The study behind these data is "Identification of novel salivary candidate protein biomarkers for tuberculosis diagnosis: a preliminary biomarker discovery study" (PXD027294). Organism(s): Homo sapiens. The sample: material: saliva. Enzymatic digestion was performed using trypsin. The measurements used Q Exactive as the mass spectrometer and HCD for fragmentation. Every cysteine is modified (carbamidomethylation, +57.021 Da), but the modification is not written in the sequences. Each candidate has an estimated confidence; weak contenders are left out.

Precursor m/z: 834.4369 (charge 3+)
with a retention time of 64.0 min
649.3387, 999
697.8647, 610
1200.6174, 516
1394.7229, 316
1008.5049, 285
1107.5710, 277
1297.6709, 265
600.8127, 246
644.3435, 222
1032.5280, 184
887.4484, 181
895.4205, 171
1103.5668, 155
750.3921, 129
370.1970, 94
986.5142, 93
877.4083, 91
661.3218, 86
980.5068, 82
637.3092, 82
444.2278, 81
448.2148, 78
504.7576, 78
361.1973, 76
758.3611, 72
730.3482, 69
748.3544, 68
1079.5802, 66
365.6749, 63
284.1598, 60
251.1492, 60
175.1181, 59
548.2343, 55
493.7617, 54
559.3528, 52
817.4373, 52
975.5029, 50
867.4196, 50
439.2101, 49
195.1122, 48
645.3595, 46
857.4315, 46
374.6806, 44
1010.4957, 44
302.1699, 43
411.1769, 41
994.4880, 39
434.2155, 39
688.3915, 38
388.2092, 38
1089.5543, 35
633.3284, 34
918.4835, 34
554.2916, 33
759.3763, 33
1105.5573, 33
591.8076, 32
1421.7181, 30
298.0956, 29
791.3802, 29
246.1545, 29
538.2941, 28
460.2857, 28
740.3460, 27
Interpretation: HLHCISFLVPPPAGGTEEVATIR
Estimated confidence: 0.99
Lower-ranked matches: none in contention
Mods: only the fixed ones | Formula: C112H177N31O32S | Monoisotopic mass: 2500.2897 Da | Neutral mass: 2500.289 Da
Peak labels:
649.3387, 999 [y13++]
697.8647, 610 [y14++]
1200.6174, 516 [y12+]
1394.7229, 316 [y14+]
1008.5049, 285 [b8+]
1107.5710, 277 [b9+]
1297.6709, 265 [y13+]
600.8127, 246 [y12++]
644.3435, 222 [unassigned]
1032.5280, 184 [y10+]
887.4484, 181 [unassigned]
895.4205, 171 [b7+]
1103.5668, 155 [y11+]
750.3921, 129 [unassigned]
370.1970, 94 [b3-H2O+]
986.5142, 93 [unassigned]
877.4083, 91 [b7-H2O+]
661.3218, 86 [b5+]
980.5068, 82 [a8+]
637.3092, 82 [unassigned]
444.2278, 81 [unassigned]
448.2148, 78 [b7++]
504.7576, 78 [b8++]
361.1973, 76 [unassigned]
758.3611, 72 [unassigned]
730.3482, 69 [b6-H2O+]
748.3544, 68 [b6+]
1079.5802, 66 [a9+]
365.6749, 63 [b6-H2O++]
284.1598, 60 [unassigned]
251.1492, 60 [b2+]
175.1181, 59 [y1+]
548.2343, 55 [b4+]
493.7617, 54 [unassigned]
559.3528, 52 [y5+]
817.4373, 52 [y7+]
975.5029, 50 [y9+]
867.4196, 50 [unassigned]
439.2101, 49 [b7-H2O++]
195.1122, 48 [int. PP]
645.3595, 46 [unassigned]
857.4315, 46 [unassigned]
374.6806, 44 [b6++]
1010.4957, 44 [unassigned]
302.1699, 43 [unassigned]
411.1769, 41 [int. LHC]
994.4880, 39 [unassigned]
434.2155, 39 [unassigned]
688.3915, 38 [y6+]
388.2092, 38 [b3+]
1089.5543, 35 [b9-H2O+]
633.3284, 34 [a5+]
918.4835, 34 [y8+]
554.2916, 33 [b9++]
759.3763, 33 [unassigned]
1105.5573, 33 [unassigned]
591.8076, 32 [y12-H2O++]
1421.7181, 30 [unassigned]
298.0956, 29 [int. HC]
791.3802, 29 [unassigned]
246.1545, 29 [unassigned]
538.2941, 28 [unassigned]
460.2857, 28 [y4+]
740.3460, 27 [unassigned]